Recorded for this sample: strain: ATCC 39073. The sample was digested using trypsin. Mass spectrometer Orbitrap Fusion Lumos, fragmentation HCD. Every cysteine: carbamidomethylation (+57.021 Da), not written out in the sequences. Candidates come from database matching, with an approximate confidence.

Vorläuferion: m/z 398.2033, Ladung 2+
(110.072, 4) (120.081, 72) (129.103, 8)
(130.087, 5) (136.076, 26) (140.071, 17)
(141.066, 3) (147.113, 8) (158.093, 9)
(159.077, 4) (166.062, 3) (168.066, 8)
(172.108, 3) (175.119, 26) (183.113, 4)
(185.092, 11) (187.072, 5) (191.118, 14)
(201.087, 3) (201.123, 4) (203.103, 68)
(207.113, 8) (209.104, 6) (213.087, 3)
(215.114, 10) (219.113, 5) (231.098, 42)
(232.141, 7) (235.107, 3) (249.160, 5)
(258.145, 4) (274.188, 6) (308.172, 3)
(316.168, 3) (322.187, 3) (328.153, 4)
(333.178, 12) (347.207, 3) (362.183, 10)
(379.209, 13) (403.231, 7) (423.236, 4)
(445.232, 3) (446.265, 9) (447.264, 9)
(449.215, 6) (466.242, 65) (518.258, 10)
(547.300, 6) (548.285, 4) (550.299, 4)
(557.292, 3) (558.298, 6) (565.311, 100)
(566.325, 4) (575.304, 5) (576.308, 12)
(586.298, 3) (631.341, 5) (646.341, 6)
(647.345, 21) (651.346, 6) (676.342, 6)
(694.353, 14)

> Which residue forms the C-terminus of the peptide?
R, that is, arginine.

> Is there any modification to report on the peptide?
No, there is none to report.

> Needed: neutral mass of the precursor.
794.392 Da = 2 × (m/z − 1.00728).

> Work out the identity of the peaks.
175.119 y1 +R
232.141 y2 +G
379.209 y3 +F
466.242 y4 +S
565.311 y5 +V
694.353 y6 +E
231.098 b2 +TE
158.093 y1-NH3
215.114 y2-NH3
362.183 y3-NH3
449.215 y4-NH3
547.300 y5-H2O
548.285 y5-NH3
676.342 y6-H2O
213.087 b2-H2O
203.103 a2
207.113 int SF-CO
235.107 int SF
120.081 imm(F)

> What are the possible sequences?
TEVSFGR (high)
Likely interfering peptide: FAELGEK (2+), giving y1 147.113, b2 219.113, y3 333.178, y4 446.265, b5 518.258, y5 575.304, y6 646.341